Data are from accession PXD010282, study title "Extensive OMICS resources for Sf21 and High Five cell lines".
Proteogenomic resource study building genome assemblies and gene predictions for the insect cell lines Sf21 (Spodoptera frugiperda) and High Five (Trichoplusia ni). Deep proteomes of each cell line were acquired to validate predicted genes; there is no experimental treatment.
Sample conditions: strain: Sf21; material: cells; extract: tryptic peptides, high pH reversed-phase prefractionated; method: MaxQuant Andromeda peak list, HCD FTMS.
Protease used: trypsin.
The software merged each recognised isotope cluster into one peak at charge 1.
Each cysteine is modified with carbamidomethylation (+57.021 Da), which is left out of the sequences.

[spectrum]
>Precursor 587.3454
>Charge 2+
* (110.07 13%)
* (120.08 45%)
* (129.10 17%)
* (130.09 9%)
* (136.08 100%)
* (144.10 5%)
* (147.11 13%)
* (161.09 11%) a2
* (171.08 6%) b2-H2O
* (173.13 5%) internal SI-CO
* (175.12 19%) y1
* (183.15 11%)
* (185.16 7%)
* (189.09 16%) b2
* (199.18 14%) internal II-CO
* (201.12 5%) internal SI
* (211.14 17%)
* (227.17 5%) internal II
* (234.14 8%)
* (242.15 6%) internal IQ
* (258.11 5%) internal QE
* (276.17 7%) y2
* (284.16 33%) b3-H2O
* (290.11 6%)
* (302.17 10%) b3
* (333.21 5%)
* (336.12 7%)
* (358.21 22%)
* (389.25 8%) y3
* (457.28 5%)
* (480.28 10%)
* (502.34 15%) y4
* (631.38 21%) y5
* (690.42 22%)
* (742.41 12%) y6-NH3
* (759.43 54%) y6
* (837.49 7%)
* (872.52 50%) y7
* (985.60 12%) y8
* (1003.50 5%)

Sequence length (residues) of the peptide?
Residue count: 10.

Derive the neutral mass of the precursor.
M = (m/z − 1.00728) × 2 = 1172.676 Da.

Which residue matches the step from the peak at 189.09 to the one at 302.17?
Gap of 113.08 observed, consistent with residue mass 113.08 for leucine or isoleucine (L/I).

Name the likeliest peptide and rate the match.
{"TSIIQEILTR": "99%"}

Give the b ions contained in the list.
b2 and b3.